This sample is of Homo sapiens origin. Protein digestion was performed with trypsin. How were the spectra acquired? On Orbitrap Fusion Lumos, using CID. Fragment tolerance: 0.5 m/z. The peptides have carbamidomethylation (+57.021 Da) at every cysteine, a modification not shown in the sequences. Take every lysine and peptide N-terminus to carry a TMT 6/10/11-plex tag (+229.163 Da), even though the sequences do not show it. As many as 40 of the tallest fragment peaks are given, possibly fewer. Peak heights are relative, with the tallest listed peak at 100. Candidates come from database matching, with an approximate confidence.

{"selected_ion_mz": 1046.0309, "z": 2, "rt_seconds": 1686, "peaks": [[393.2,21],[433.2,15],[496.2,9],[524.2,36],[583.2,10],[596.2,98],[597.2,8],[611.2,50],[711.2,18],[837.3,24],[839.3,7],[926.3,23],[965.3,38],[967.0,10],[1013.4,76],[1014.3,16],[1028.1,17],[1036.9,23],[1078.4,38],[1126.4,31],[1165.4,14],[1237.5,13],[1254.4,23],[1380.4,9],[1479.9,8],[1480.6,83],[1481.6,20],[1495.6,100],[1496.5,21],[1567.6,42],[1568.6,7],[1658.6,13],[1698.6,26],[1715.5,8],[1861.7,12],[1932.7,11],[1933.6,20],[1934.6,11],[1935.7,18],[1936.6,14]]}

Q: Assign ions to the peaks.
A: 433.2 y(2), 596.2 y(3), 711.2 y(4), 839.3 y(5), 926.3 y(6), 1013.4 y(7), 1126.4 y(8), 1254.4 y(9), 1480.6 y(11), 1567.6 y(12), 1698.6 y(13), 393.2 b(1), 524.2 b(2), 611.2 b(3), 837.3 b(5), 965.3 b(6), 1078.4 b(7), 1165.4 b(8), 1380.4 b(10), 1495.6 b(11), 1658.6 b(12), 1715.5 b(13), 1237.5 y(9)-NH3, 496.2 a(2), 583.2 a(3), 1036.9 p-H2O++, 597.2 y(3) M+1, 1014.3 y(7) M+1, 1481.6 y(11) M+1, 1496.5 b(11) M+1, 1568.6 y(12) M+1

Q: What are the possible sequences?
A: YMSPEQISSQDYGK
Confidence: 99%

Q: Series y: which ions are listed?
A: y2, y3, y4, y5, y6, y7, y8, y9, y11, y12 and y13.

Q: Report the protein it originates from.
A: Interferon-induced, double-stranded RNA-activated protein kinase (EIF2AK2, P19525), residues 454 to 467.